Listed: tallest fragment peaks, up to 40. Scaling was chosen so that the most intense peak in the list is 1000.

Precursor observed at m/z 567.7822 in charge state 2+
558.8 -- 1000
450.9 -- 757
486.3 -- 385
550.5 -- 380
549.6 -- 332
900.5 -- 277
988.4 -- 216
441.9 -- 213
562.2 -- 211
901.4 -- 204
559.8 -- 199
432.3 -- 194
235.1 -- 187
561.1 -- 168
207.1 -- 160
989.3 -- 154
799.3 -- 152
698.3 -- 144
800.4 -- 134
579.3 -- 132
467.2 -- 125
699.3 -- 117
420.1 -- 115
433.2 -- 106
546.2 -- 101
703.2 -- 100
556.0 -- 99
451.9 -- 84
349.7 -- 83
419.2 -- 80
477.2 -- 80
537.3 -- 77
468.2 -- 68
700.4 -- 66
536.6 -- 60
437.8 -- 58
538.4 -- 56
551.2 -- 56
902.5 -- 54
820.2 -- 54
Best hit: YATTHEWVK, near certain
PTMs: none | Calculated monoisotopic mass: 1133.5506 Da | Explained intensity: 59% | Bond coverage: 6 of 8 | Observed mass: 1133.550 Da
Labelled peaks:
558.8 -- 1000 = p-H2O^2
450.9 -- 757 = y7^2
486.3 -- 385 = y8^2
550.5 -- 380 = ?
549.6 -- 332 = ?
900.5 -- 277 = y7
988.4 -- 216 = b8
441.9 -- 213 = ?
562.2 -- 211 = ?
901.4 -- 204 = y7 isotope
559.8 -- 199 = ?
432.3 -- 194 = y3
235.1 -- 187 = b2
561.1 -- 168 = ?
207.1 -- 160 = a2
989.3 -- 154 = b8 isotope
799.3 -- 152 = y6
698.3 -- 144 = y5
800.4 -- 134 = ?
579.3 -- 132 = ?
467.2 -- 125 = ?
699.3 -- 117 = ?
420.1 -- 115 = ?
433.2 -- 106 = ?
546.2 -- 101 = a5
703.2 -- 100 = b6
556.0 -- 99 = ?
451.9 -- 84 = ?
349.7 -- 83 = y5^2
419.2 -- 80 = b4-H2O
477.2 -- 80 = y8-H2O^2
537.3 -- 77 = ?
468.2 -- 68 = ?
700.4 -- 66 = ?
536.6 -- 60 = ?
437.8 -- 58 = ?
538.4 -- 56 = ?
551.2 -- 56 = ?
902.5 -- 54 = ?
820.2 -- 54 = ?

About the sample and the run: The protease used was trypsin. The method of fragmentation was CID. Fragment tolerance: 0.5 m/z.